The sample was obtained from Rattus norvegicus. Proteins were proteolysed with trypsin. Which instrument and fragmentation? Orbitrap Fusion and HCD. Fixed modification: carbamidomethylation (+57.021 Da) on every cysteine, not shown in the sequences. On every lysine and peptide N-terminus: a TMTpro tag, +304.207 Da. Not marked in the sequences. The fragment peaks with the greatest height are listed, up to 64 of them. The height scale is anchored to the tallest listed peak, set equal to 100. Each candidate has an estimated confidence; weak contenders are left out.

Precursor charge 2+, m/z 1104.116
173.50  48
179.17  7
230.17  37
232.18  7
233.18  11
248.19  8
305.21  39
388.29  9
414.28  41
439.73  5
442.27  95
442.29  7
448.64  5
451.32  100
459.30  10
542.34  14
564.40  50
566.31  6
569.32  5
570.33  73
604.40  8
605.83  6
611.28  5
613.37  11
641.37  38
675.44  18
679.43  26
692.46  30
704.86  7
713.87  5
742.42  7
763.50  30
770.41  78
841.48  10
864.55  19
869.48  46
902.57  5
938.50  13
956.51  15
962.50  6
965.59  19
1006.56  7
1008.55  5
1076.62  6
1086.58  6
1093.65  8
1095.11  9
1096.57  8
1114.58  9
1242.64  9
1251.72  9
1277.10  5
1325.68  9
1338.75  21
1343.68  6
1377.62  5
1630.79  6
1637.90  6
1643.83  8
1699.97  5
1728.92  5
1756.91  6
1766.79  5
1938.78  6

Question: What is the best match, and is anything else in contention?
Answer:
#1 HQAEVSGTQTTAQLK, 99%

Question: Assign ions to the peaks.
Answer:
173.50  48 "?"
179.17  7 "?"
230.17  37 "?"
232.18  7 "?"
233.18  11 "?"
248.19  8 "?"
305.21  39 "cleaved tag"
388.29  9 "?"
414.28  41 "a1"
439.73  5 "?"
442.27  95 "b1"
442.29  7 "?"
448.64  5 "?"
451.32  100 "y1"
459.30  10 "?"
542.34  14 "a2"
564.40  50 "y2"
566.31  6 "?"
569.32  5 "?"
570.33  73 "b2"
604.40  8 "?"
605.83  6 "?"
611.28  5 "?"
613.37  11 "a3"
641.37  38 "b3"
675.44  18 "y3-NH3"
679.43  26 "?"
692.46  30 "y3"
704.86  7 "?"
713.87  5 "b11-H2O^2+"
742.42  7 "a4"
763.50  30 "y4"
770.41  78 "b4"
841.48  10 "a5"
864.55  19 "y5"
869.48  46 "b5"
902.57  5 "?"
938.50  13 "b6-H2O"
956.51  15 "b6"
962.50  6 "?"
965.59  19 "y6"
1006.56  7 "?"
1008.55  5 "?"
1076.62  6 "y7-NH3"
1086.58  6 "a8"
1093.65  8 "y7"
1095.11  9 "precursor-H2O^2+"
1096.57  8 "b8-H2O"
1114.58  9 "b8"
1242.64  9 "b9"
1251.72  9 "y9"
1277.10  5 "?"
1325.68  9 "b10-H2O"
1338.75  21 "y10"
1343.68  6 "b10"
1377.62  5 "?"
1630.79  6 "?"
1637.90  6 "y13"
1643.83  8 "b13"
1699.97  5 "?"
1728.92  5 "a14"
1756.91  6 "b14"
1766.79  5 "?"
1938.78  6 "?"

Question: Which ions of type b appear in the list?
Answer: b1, b2, b3, b4, b5, b6, b8, b9, b10, b13 and b14.

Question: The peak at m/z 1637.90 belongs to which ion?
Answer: The peak at m/z 1637.90 belongs to y13, i.e. the last 13 residues (AEVSGTQTTAQLK), charge 1+.

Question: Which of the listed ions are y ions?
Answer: y1, y2, y3, y4, y5, y6, y7, y9, y10 and y13.

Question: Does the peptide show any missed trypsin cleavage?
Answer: There are none.